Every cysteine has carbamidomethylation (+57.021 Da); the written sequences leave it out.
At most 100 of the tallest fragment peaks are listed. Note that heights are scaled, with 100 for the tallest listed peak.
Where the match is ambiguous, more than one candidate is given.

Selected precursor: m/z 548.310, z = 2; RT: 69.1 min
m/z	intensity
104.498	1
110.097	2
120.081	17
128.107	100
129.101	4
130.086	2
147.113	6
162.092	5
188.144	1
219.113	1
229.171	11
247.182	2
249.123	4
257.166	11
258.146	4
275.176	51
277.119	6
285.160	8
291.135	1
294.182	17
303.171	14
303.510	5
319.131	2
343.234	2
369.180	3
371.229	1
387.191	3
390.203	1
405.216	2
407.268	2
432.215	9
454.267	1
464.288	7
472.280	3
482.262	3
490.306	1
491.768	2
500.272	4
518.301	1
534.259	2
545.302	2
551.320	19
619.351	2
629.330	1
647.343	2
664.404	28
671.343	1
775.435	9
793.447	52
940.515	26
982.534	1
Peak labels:
mz,ion
147.11,y1+ +K
294.18,y2+ +F
407.27,y3+ +L
464.29,y4+ +G
551.32,y5+ +S
664.40,y6+ +L
793.45,y7+ +E
940.52,y8+ +F
303.17,b2+ +(ac)-LF
432.22,b3+ +E
545.30,b4+ +L
129.10,y1-H2O+
130.09,y1-NH3+
775.44,y7-H2O+
285.16,b2-H2O+
671.34,b6-H2O+
128.11,a1+
275.18,a2+
249.12,int. FE-CO
258.15,int. LSG
277.12,int. FE
371.23,int. LSGL
387.19,int. ELSG
390.20,int. FEL
405.22,int. SGLF
120.08,immonium F
ID: (ac)-LFELSGLFK (prob. 70%)

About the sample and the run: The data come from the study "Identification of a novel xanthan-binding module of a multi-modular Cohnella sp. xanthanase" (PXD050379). Material from Cohnella sp. was analysed. Experimental condition: strain: 56 VKM B-36720; genome: JAZDQE000000000; material: culture supernatant (secretome); extract: in-gel tryptic digest. Proteins were proteolysed with trypsin. Acquired on Q Exactive HF with HCD.